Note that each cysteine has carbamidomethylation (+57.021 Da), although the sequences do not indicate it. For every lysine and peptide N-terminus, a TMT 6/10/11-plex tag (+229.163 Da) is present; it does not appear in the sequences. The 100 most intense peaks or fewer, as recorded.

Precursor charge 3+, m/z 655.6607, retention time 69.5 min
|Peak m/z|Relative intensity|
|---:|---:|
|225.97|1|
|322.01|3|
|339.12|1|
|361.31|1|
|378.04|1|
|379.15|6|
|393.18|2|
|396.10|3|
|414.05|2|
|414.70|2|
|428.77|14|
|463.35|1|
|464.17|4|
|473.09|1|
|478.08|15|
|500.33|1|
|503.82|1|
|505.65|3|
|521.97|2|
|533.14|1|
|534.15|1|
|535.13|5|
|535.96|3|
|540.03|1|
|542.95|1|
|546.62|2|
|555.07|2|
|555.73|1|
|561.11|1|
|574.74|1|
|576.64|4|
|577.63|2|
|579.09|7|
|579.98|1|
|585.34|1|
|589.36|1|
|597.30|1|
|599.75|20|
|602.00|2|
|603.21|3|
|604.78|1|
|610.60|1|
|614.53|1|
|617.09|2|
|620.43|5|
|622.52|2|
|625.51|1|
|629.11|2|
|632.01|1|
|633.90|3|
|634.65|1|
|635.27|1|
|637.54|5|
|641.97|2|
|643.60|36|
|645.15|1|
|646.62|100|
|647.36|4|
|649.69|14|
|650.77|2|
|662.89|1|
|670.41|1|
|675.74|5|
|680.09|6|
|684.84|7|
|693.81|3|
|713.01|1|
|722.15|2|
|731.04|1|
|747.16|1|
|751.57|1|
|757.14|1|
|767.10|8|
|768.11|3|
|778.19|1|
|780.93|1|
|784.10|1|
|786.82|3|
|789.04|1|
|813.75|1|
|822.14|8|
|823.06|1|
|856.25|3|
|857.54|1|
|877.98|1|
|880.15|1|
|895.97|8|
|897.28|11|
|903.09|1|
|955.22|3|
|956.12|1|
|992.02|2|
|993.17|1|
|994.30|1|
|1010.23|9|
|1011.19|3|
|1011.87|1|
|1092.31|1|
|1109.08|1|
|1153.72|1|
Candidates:
- HQFDVVNESTGEAFR - 0.99
Modifications: only the fixed ones | Precursor mass error: +0.6 ppm | Matched intensity: 44% | Bond coverage: 11 of 14 | Protein: GTPase-activating Rap/Ran-GAP domain-like protein 3 (Garnl3, Q3V0G7) | Taxon: Mus musculus
Annotation:
- y2, 322.01
- b4^2+, 379.15
- b5^2+, 428.77
- b2-NH3 or b6^2+, 478.08
- y9^2+, 505.65
- b7^2+, 535.13
- y5, 579.09
- y5 isotope, 579.98
- b8^2+, 599.75
- b9^2+, 643.60
- precursor-H2O^3+, 649.69
- y6, 680.09
- b10^2+, 693.81
- b11^2+, 722.15
- y7, 767.10
- y7 isotope, 768.11
- b12^2+, 786.82
- b13^2+, 822.14
- b5, 856.25
- b14^2+, 895.97
- b6, 955.22
- b6 isotope, 956.12
- y9, 1010.23
- y9 isotope, 1011.19

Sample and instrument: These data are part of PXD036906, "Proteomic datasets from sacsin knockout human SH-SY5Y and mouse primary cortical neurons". The analysed material came from Mus musculus. Cleavage enzyme: trypsin. Dissociation method: CID. Fragment tolerance: 0.5 m/z.